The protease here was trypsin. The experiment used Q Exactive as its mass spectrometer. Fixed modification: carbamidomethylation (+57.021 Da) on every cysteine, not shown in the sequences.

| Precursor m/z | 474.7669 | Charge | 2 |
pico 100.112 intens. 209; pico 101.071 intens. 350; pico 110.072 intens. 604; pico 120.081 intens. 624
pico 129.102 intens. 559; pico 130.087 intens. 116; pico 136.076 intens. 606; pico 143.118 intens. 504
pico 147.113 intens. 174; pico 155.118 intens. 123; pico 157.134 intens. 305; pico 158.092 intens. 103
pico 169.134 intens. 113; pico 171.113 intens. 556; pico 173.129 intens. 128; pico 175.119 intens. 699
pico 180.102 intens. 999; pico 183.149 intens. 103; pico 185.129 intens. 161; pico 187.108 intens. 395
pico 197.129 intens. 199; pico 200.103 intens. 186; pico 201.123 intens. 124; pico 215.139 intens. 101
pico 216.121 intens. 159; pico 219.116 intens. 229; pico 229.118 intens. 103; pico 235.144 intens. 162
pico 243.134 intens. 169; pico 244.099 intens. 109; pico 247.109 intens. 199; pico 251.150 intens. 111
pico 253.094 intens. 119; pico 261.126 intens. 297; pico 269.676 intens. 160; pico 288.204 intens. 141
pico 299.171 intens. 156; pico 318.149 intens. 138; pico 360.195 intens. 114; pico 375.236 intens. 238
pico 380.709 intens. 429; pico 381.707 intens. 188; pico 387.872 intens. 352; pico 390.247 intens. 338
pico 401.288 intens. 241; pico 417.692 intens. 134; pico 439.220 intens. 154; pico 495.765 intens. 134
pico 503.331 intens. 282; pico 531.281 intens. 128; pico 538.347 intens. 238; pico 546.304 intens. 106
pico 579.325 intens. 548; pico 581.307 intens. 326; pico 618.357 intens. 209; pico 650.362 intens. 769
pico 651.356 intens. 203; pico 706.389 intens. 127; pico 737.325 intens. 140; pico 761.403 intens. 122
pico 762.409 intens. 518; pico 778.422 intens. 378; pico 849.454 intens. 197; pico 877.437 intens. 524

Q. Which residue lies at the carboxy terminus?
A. R, arginine.

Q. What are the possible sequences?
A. VAQAGFSIR
Match confidence: 0.99
Runners-up: none in contention

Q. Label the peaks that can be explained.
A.
- y1+, 175.12
- y2+, 288.20
- y3+, 375.24
- y5+, 579.33
- y6+, 650.36
- y7+, 778.42
- y8+, 849.45
- b2+, 171.11
- b3+, 299.17
- y1-NH3+, 158.09
- y7-H2O++, 380.71
- a2+, 143.12
- imm. Q, 101.07
- imm. F, 120.08

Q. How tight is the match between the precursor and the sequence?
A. Error in ppm: +0.4 (calculated m/z 474.7667).

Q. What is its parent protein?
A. 2-C-methyl-D-erythritol 2,4-cyclodiphosphate synthase (ispF, Q2SWT5, Burkholderia thailandensis), residues 86 to 94.

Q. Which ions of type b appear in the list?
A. b2 and b3.